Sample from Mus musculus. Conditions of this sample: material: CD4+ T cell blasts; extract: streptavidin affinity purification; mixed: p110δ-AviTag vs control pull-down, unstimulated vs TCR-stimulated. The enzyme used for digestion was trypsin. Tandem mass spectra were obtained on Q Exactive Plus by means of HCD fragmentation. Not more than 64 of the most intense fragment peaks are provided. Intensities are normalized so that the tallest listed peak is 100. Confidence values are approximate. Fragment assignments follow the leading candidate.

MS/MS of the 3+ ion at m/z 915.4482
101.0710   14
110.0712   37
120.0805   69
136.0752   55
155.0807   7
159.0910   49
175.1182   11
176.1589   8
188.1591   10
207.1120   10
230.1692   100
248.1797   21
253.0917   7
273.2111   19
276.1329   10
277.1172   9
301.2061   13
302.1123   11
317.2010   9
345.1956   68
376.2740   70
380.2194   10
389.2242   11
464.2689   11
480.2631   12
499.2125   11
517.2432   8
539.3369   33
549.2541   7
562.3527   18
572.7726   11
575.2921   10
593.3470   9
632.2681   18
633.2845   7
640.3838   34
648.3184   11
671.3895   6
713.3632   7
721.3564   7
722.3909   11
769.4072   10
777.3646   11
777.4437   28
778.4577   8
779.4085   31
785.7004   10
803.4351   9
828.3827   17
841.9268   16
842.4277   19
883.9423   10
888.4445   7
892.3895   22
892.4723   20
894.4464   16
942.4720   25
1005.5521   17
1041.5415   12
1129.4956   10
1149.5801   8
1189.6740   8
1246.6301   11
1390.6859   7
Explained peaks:
imm. Q 101.0710
imm. H 110.0712
imm. F 120.0805
imm. Y 136.0752
imm. W 159.0910
cleaved tag 230.1692
internal DH 253.0917
internal FQ 276.1329
internal DW 302.1123
a1 317.2010
b1 345.1956
y1 376.2740
y4-H2O^2 380.2194
y4^2 389.2242
y2 539.3369
b3 549.2541
y3 640.3838
b4 648.3184
b5-CH4SO 713.3632
b5 777.3646
y4 777.4437
b6 892.3895
y5 892.4723
y6 1005.5521
b8-CH4SO 1129.4956
y8 1189.6740
Top candidate: [TMT6plex]-N[Deamidated]GM[Oxidation]VEDWDSFQAILDHTYK[TMT6plex]
Conf.: 99%
Mods: a TMT 6/10/11-plex tag on the N-terminus, deamidation on N1, oxidation on M3 and a TMT 6/10/11-plex tag on K19 | Theoretical neutral mass: 2743.3205 Da | Matched intensity: 61% | Residues whose order the peaks leave open: G2-M3, W7-Q11, A12-I13